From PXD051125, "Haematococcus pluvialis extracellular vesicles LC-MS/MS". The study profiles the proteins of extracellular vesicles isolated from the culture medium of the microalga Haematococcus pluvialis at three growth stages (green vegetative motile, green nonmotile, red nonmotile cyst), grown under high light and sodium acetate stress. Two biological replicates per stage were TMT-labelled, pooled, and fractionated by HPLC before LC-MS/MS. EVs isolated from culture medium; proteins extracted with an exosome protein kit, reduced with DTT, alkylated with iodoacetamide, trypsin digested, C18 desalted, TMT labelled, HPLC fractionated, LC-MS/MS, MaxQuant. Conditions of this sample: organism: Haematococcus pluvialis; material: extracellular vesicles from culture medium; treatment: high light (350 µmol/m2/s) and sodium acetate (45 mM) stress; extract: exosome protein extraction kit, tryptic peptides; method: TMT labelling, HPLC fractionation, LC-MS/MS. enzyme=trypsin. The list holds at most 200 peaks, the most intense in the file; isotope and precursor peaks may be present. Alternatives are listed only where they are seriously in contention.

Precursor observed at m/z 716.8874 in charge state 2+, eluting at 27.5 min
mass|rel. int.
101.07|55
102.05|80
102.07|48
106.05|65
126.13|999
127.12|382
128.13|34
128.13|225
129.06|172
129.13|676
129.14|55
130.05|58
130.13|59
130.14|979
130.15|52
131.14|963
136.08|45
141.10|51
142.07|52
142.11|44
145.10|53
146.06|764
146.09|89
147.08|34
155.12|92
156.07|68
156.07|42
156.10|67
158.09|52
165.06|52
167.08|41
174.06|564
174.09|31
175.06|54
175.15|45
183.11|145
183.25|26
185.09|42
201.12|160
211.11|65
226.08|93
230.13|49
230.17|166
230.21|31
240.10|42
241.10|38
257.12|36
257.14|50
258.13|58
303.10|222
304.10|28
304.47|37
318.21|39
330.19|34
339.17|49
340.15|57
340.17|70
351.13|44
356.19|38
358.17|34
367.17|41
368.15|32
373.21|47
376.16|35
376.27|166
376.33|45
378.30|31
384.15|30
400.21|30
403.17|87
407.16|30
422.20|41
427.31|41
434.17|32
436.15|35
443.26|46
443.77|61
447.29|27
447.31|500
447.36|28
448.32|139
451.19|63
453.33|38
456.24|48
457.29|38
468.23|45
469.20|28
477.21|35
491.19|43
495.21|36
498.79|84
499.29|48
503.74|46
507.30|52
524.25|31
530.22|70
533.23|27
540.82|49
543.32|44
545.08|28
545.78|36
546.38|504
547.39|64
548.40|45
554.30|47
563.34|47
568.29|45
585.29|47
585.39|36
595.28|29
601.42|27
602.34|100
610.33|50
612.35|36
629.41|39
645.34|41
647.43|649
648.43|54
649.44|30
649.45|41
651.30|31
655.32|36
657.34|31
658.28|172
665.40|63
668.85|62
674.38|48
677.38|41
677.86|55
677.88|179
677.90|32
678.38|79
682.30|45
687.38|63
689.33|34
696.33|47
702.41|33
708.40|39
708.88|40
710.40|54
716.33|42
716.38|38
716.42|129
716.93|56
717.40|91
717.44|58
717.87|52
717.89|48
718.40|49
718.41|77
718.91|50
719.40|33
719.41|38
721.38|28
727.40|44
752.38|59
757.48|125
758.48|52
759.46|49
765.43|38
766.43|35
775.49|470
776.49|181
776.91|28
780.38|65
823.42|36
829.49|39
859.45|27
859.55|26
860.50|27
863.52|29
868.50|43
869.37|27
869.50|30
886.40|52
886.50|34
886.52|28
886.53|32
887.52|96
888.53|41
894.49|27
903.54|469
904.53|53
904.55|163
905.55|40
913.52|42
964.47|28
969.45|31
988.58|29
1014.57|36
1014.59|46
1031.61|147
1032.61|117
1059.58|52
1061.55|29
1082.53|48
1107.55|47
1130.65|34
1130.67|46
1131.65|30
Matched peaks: 126.13 reporter, 130.14 reporter, 131.14 reporter, 146.06 a1, 129.13 reporter, 647.43 y4, 174.06 b1, 546.38 y3, 447.31 y2, 775.49 y5, 903.54 y6, 127.12 reporter, 128.13 reporter, 303.10 b2, 776.49 y5 M+1, 658.28 b5, 230.17 whole tag, 376.27 y1, 201.12 internal-TV, 1031.61 y7, 183.11 internal-TV-H2O, 448.32 y2 M+1, 757.48 y5-H2O, 1032.61 y7 M+1, 102.05 immonium E, 530.22 b4, 443.77 y6-NH3++, 130.13 reporter, 129.14 reporter, 101.07 immonium Q, 648.43 y4 M+1, 175.06 b1 M+1, 507.30 y7-H2O++, 758.48 y5-H2O M+1, 1130.67 y8, 443.26 y6-H2O++, 629.41 y4-H2O, 356.19 internal-VQQ, 257.12 internal-QQ, 1014.57 y7-NH3, 358.17 internal-QQT, 128.13 reporter, 400.21 internal-QTVA, 649.44 y4 M+2, 384.15 b3-H2O, 304.10 b2 M+1, 886.52 y6-NH3, 869.37 b7-H2O
Top candidate: [+42.0106]-MEVQQQTVAK[+229.1629]
Confidence: almost certain, 99%
Error: +0.6 ppm | Share of listed intensity explained: 60% | Bonds covered: 9 of 9 | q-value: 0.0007 | Order taken from the database: none